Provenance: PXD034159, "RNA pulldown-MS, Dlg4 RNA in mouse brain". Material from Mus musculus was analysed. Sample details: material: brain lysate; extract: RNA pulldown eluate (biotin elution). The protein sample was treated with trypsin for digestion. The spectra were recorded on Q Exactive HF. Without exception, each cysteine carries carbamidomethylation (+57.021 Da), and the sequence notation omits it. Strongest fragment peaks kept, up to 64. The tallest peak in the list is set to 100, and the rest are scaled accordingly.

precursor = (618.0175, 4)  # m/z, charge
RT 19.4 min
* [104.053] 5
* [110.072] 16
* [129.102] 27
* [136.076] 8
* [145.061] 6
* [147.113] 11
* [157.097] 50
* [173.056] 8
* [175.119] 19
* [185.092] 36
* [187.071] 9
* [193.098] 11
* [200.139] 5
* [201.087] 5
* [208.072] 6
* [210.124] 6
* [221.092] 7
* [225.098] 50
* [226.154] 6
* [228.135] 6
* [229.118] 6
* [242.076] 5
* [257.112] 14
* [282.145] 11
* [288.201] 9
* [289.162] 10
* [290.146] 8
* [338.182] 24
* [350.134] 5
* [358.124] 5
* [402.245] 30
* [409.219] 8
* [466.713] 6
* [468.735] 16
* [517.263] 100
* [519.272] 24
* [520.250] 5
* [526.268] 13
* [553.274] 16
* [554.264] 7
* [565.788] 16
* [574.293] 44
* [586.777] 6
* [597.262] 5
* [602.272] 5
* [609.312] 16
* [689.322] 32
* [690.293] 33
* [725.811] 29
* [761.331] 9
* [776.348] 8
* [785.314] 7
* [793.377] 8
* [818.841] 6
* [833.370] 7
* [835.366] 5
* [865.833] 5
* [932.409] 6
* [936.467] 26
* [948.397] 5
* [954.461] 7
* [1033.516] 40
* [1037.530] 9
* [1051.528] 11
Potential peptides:
1) SHLAEDSQTHSADAADGSDGDLNR | 0.99
PTMs: none
Molecular formula: C96H149N33O44
Matched intensity: 50%
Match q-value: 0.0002
From protein: Ankyrin-2 (Ank2, Q8C8R3)
Residues: 2701-2724
Species: Mus musculus
Measured neutral mass: 2468.041 Da
What each peak is:
175.12 → y1
289.16 → y2
402.25 → y3
517.26 → y4
574.29 → y5
689.32 → y6
776.35 → y7
833.37 → y8
948.40 → y9
225.10 → b2
338.18 → b3
409.22 → b4
597.26 → b11^2
690.29 → b13^2
725.81 → b14^2
761.33 → b15^2
818.84 → b16^2
520.25 → b5-H2O
145.06 → int. GS
173.06 → int. DG
187.07 → int. AD
200.14 → int. LN-CO
201.09 → int. AE
228.14 → int. LN
229.12 → int. DL
110.07 → Imm-H